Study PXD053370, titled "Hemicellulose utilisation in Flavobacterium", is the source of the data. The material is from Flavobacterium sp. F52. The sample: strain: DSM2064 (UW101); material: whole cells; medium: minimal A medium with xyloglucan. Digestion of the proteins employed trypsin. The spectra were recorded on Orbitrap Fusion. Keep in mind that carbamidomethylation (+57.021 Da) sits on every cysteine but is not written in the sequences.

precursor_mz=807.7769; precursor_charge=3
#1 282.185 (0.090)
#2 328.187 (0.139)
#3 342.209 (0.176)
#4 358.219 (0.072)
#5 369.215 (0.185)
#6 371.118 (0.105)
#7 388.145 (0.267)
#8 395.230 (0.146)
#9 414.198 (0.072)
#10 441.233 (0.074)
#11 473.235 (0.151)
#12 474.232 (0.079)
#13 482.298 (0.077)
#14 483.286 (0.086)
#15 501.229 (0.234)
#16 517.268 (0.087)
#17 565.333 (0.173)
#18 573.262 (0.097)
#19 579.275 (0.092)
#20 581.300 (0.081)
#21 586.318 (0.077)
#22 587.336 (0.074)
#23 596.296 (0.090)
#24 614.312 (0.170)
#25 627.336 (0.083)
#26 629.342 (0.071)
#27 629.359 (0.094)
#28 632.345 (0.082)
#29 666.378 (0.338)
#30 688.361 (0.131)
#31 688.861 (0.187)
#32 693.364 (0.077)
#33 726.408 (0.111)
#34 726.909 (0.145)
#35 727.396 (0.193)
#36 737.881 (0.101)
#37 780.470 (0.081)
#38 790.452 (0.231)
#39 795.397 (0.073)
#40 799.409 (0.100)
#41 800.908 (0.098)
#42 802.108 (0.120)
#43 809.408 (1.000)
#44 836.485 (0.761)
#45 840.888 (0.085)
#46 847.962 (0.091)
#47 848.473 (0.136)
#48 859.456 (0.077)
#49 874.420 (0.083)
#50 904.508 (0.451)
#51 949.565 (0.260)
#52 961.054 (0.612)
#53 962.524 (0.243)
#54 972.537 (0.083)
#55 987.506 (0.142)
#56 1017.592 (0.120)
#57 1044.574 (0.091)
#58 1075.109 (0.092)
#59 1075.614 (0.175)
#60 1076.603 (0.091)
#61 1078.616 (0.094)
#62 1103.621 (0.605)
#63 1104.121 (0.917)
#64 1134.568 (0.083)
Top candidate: SQGDIILDKPLYELGITGIFTK
Match confidence: 99%
Also possible: none found
Calculated mass: 2420.3203 Da | Mass error: -4.7 ppm | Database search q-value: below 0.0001 | Measured neutral mass: 2420.309 Da | Residues whose order the peaks leave open: S1-Q2, P10-Y12, G15-I16, G18-I19, F20-K22
Peak annotations:
  395.230 y(3)
  565.333 y(5)
  666.378 y(6)
  836.485 y(8)
  949.565 y(9)
  1078.616 y(10)
  726.408 y(13)^2
  790.452 y(14)^2
  847.962 y(15)^2
  904.508 y(16)^2
  961.054 y(17)^2
  1017.592 y(18)^2
  1075.109 y(19)^2
  1103.621 y(20)^2
  388.145 b(4)
  501.229 b(5)
  614.312 b(6)
  727.396 b(7)
  371.118 b(4)-NH3
  596.296 b(6)-H2O
  473.235 a(5)
  586.318 a(6)
  802.108 p-NH3^3
  414.198 int. QGDI
  726.909 y(13)^2+i
  1075.614 y(19)^2+i
  1104.121 y(20)^2+i